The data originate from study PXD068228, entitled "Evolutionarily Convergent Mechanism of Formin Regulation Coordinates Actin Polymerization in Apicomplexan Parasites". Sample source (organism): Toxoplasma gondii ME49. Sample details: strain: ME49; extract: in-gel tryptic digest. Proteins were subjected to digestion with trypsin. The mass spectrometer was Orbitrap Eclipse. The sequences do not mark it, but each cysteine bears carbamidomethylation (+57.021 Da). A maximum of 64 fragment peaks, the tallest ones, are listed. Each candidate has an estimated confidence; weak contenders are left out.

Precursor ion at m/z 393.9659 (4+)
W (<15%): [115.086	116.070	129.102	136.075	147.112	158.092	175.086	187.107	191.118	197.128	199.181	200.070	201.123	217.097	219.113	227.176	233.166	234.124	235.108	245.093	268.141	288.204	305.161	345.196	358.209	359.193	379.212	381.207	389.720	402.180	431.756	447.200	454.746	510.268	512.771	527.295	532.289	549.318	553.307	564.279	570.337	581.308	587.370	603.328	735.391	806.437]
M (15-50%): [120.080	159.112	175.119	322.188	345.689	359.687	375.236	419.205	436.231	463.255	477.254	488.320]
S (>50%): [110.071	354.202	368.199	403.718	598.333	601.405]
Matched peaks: 110.071 (imm(H)), 120.080 (imm(F)), 158.092 (y1-NH3), 175.119 (y1), 191.118 (b3-NH3^2+), 219.113 (int. AF), 268.141 (b2-NH3), 305.161 (y2-NH3), 322.188 (y2), 359.193 (b6-H2O^2+), 359.687 (b6-NH3^2+), 368.199 (b6^2+), 403.718 (b7^2+), 419.205 (y3-NH3), 436.231 (y3), 477.254 (b8^2+), 510.268 (b4-NH3), 512.771 (b9^2+), 527.295 (b4), 532.289 (y4-NH3), 549.318 (y4), 570.337 (a5), 581.308 (b5-NH3), 598.333 (b5), 603.328 (y5-NH3), 735.391 (b6)
Peptide: QRLEAHAFALNFR (0.99)
Modified residues: none | Elemental formula: C71H109N23O18 | Theoretical neutral mass: 1571.8321 Da | Precursor mass error: +1.5 ppm | Intensity explained: 57% | Backbone bonds with an ion: 9 of 12 | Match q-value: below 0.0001 | Order not fixed by the main ion series: Q1-E4